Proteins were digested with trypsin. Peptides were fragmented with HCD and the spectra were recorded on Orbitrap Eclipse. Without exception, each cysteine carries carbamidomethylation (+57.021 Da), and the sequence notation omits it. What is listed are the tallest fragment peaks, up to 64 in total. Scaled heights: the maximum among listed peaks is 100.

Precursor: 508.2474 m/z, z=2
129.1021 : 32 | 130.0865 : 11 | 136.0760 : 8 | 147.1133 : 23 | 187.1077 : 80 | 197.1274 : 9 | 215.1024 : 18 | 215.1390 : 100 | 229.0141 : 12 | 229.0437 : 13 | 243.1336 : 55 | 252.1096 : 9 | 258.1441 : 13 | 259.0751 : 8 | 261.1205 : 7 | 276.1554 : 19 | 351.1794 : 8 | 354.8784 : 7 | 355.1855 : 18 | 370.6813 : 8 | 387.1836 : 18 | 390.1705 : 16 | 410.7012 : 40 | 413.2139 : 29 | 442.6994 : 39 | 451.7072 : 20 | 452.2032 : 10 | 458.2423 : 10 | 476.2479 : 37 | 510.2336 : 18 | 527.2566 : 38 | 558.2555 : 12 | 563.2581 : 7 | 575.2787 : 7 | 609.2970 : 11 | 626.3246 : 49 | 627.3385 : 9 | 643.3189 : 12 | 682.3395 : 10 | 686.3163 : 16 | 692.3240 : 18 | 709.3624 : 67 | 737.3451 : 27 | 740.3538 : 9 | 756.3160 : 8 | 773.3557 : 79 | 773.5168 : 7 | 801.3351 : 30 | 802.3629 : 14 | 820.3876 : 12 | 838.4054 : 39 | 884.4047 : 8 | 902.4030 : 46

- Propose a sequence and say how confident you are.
  1. LEM(+15.99)VNHEK - almost certain

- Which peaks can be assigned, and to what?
  129.1021 [y(1)-H2O]; 130.0865 [y(1)-NH3]; 147.1133 [y(1)]; 215.1390 [a(2)]; 243.1336 [b(2)]; 252.1096 [int(NH)]; 258.1441 [y(2)-H2O]; 276.1554 [y(2)]; 351.1794 [int(VNH)]; 355.1855 [y(6)-CH4SO²⁺]; 387.1836 [y(6)²⁺]; 390.1705 [b(3)]; 413.2139 [y(3)]; 442.6994 [y(7)-H2O²⁺]; 451.7072 [y(7)²⁺]; 476.2479 [precursor-CH4SO²⁺]; 510.2336 [y(4)-NH3]; 527.2566 [y(4)]; 609.2970 [y(5)-NH3]; 626.3246 [y(5)]; 709.3624 [y(6)-CH4SO]; 773.3557 [y(6)]; 838.4054 [y(7)-CH4SO]; 902.4030 [y(7)]

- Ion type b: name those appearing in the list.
  b2 and b3.